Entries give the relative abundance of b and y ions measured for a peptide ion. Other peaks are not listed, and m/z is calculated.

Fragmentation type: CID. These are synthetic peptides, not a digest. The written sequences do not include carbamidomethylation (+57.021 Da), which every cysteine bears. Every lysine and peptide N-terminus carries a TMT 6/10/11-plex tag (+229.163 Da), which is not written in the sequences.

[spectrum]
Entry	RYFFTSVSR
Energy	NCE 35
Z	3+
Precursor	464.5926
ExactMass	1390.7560
# peak_mz	Abund	assignment
175.12	32	y1
193.64	17	b1^2+
224.63	1	y4^2+
262.15	16	y2
275.17	11	b2^2+
348.69	12	y6^2+
361.22	23	y3
386.27	8	b1
422.24	23	b4^2+
448.25	84	y4
472.76	7	b5^2+
503.75	3	y8^2+
516.28	50	b6^2+
549.30	93	y5
565.81	72	b7^2+
609.33	100	b8^2+
696.37	28	y6
843.44	11	y7
944.52	2	b5
1006.50	5	y8
1031.55	5	b6
1130.62	1	b7

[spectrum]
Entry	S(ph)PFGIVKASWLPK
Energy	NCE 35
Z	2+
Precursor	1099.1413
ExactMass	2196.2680
# peak_mz	Abund	assignment
376.28	17	y1
397.17	8	b1
473.33	77	y2
586.41	12	y3
641.29	3	b3
644.41	2	y7^2+
669.88	2	b8^2+
693.95	4	y8^2+
698.31	3	b4
713.40	3	b9^2+
750.49	3	y9^2+
772.49	10	y4
779.00	4	y10^2+
806.44	2	b10^2+
811.40	7	b5
852.53	5	y11^2+
859.52	14	y5
862.98	9	b11^2+
901.06	100	y12^2+
910.46	26	b6
911.51	26	b12^2+
930.56	21	y6
1267.72	7	b7
1287.82	12	y7
1338.76	5	b8
1386.89	11	y8
1425.79	1	b9
1499.97	3	y9
1556.99	8	y10
1611.87	4	b10
1704.06	2	y11
1724.95	26	b11
1801.11	15	y12
1822.01	1	b12

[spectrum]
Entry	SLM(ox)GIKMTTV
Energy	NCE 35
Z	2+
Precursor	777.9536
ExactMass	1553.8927
# peak_mz	Abund	assignment
618.37	33	b7^2+
668.89	67	b8^2+
719.41	100	b9^2+
808.48	17	y5
978.59	17	y7

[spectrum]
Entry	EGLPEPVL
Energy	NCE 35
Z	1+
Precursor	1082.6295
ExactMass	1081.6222
# peak_mz	Abund	assignment
328.22	3	y3
359.21	7	b1
416.23	20	b2
457.27	3	y4
529.32	70	b3
554.32	9	y5
626.37	6	b4
667.40	2	y6
724.42	14	y7
755.41	92	b5
852.47	7	b6
951.53	100	b7

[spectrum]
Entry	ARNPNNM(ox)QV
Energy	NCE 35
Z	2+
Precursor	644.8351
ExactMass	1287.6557
# peak_mz	Abund	assignment
391.73	6	b5^2+
448.75	25	b6^2+
457.31	12	b2
522.27	31	b7^2+
571.35	56	b3
586.30	100	b8^2+
718.32	31	y6
782.45	6	b5
832.36	12	y7
896.49	12	b6
988.46	12	y8
1043.53	6	b7

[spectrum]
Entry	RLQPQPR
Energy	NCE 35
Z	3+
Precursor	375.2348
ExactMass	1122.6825
# peak_mz	Abund	assignment
175.12	63	y1
193.64	12	b1^2+
200.62	6	y3^2+
249.15	20	y4^2+
250.18	6	b2^2+
272.17	41	y2
313.17	8	y5^2+
314.21	31	b3^2+
362.74	24	b4^2+
369.72	14	y6^2+
386.27	4	b1
400.23	10	y3
426.77	100	b5^2+
475.29	20	b6^2+
497.28	78	y4
499.36	27	b2
625.34	2	y5
627.41	2	b3

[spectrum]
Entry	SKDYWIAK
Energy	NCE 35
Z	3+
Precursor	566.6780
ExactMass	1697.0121
# peak_mz	Abund	assignment
317.20	1	b1
337.73	2	b2^2+
376.28	9	y1
395.25	100	b3^2+
447.31	26	y2
476.78	18	b4^2+
560.40	14	y3
569.82	6	b5^2+
626.36	23	b6^2+
661.88	9	b7^2+
691.42	3	y7^2+
746.48	9	y4
789.49	3	b3
909.54	28	y5
952.55	2	b4
1138.63	1	b5

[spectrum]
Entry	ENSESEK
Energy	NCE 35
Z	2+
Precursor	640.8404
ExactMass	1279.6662
# peak_mz	Abund	assignment
359.21	41	b1
361.20	3	y4^2+
376.28	97	y1
404.72	1	y5^2+
461.74	9	y6^2+
473.26	61	b2
505.32	24	y2
560.29	31	b3
592.35	100	y3
689.33	63	b4
721.39	17	y4
776.36	16	b5
808.42	35	y5
905.40	78	b6
922.47	67	y6

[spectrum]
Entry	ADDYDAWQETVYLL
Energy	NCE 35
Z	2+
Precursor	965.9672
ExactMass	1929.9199
# peak_mz	Abund	assignment
408.25	27	y3
608.37	20	y5
694.32	13	b4
737.41	13	y6
809.35	80	b5
865.47	73	y7
880.39	53	b6
1051.55	7	y8
1066.47	40	b7
1122.58	7	y9
1194.53	13	b8
1323.57	27	b9
1400.67	7	y11
1424.62	13	b10
1515.70	7	y12
1523.69	100	b11
1686.75	7	b12